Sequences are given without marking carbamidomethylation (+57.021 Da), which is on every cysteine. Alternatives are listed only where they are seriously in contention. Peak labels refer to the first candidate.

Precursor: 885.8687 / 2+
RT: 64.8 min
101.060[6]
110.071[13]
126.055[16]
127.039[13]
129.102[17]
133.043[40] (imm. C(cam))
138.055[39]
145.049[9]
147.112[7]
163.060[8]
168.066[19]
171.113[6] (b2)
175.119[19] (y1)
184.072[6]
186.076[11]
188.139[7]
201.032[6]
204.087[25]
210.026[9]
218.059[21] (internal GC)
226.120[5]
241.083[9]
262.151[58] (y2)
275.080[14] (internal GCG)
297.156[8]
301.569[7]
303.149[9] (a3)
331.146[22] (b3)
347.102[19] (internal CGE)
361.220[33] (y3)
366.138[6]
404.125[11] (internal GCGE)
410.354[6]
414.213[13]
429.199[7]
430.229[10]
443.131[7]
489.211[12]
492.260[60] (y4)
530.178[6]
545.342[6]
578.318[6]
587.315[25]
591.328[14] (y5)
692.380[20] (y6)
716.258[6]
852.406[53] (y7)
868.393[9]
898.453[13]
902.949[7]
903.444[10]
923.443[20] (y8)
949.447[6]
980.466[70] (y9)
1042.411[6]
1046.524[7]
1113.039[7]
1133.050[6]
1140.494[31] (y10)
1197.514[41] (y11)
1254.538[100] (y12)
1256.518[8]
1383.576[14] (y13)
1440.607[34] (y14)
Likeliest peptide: LGCGEGGCGACTVMVSR
ID confidence: 99%
PTMs: only the fixed ones
Molecular formula: C67H115N23O25S4
Precursor mass error: -5.0 ppm
Share of listed intensity explained: 63%
Source protein: Xanthine dehydrogenase (DPMN_101836, A0A9D4LLS0)
Measured neutral mass: 1769.723 Da
Residues whose order the peaks leave open: L1-G2

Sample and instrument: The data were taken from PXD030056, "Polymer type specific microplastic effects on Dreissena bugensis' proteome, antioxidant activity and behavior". The origin of the sample is Dreissena rostriformis bugensis. Quagga mussels (Dreissena bugensis) were exposed for nine days to microplastic particles of polyamide, polyethylene terephthalate, polystyrene or polylactic acid, or to ground mussel shell as a natural particle control. Behaviour, antioxidant enzyme activity and the digestive gland proteome were compared between exposure groups. The sample: material: digestive gland. Proteolytic enzyme: trypsin. Instrument: Q Exactive HF-X.